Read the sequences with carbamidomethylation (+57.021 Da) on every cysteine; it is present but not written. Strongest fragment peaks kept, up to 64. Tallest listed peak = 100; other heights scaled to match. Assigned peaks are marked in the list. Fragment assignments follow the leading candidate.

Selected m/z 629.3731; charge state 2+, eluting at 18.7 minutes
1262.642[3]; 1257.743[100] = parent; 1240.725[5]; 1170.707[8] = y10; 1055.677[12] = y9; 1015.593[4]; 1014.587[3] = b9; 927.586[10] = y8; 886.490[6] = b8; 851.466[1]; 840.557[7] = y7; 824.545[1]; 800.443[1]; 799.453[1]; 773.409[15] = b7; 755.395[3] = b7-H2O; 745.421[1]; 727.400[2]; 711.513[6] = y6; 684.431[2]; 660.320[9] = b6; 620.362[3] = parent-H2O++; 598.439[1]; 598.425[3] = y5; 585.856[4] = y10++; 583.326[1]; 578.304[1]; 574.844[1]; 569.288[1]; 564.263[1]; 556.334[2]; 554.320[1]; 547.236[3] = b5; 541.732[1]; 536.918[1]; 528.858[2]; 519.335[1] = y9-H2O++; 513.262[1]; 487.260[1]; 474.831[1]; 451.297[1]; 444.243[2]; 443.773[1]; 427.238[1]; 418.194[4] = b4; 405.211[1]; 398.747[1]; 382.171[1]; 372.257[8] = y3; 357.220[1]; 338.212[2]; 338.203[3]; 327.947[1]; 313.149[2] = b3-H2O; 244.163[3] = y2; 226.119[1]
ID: SDKSELLLKPK
Conf.: secure
Other contenders: n/a
Modifications: none
Molecular formula: C56H100N14O18
Monoisotopic mass: 1256.7340 Da
Precursor mass error: -1.9 ppm
Share of listed intensity explained: 79%
Bond coverage: 9 of 10
Protein: ATP12 family chaperone protein (CCNA_02056, A0A0H3C829)
Neutral mass: 1256.732 Da

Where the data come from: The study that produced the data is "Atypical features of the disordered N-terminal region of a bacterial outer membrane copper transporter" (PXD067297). Biological source: Caulobacter vibrioides NA1000. Sample conditions: strain: NA1000; medium: PYE. For digestion, trypsin was used. The mass spectrometer was timsTOF Pro.